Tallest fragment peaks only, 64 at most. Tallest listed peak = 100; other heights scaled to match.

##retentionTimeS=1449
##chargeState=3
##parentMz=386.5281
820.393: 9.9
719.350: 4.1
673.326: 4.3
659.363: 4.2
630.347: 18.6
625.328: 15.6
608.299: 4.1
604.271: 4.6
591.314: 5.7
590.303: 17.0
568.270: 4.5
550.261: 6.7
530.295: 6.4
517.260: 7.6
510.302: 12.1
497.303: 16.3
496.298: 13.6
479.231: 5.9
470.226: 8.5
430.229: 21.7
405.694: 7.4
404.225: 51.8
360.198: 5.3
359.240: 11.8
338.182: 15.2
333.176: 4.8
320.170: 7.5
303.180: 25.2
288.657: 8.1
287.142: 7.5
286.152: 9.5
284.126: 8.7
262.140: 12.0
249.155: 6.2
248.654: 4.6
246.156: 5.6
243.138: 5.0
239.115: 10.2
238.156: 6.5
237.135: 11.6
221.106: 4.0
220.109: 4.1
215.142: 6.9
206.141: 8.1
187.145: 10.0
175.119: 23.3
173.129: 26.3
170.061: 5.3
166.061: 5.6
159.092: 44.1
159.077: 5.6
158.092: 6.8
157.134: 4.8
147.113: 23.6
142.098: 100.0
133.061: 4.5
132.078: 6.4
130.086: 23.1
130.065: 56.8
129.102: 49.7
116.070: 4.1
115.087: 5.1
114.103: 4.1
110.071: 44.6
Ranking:
#1 TVHTEWTQR | 0.99
Modifications: none | Elemental formula: C50H76N16O16 | Mass error: -0.0 ppm | Matched intensity: 36% | Backbone bonds with an ion: 7 of 8 | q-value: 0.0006 | Order not shown by the fragments: T1-V2
Marked peaks: {"110.07": "imm H", "158.09": "y1-17", "159.09": "imm W", "173.13": "a2", "175.12": "y1", "286.15": "y2-17", "287.14": "y4-17(2+)", "303.18": "y2", "320.17": "b3-18", "338.18": "b3", "404.23": "y3", "470.23": "y7-18(2+)", "479.23": "y7(2+)", "550.26": "b5-18", "568.27": "b5", "590.30": "y4", "719.35": "y5", "820.39": "y6"}

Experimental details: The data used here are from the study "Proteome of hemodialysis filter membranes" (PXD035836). The analysed material came from Homo sapiens. Recorded for this sample: material: hemodialysis membrane eluate; clinical group: end stage renal disease; treatment: hemodialysis; extract: chaotropic buffer elution; time: day 5; method: Orbitrap Exploris 480 with FAIMS. The protease here was trypsin. MS2 fragmentation method: HCD.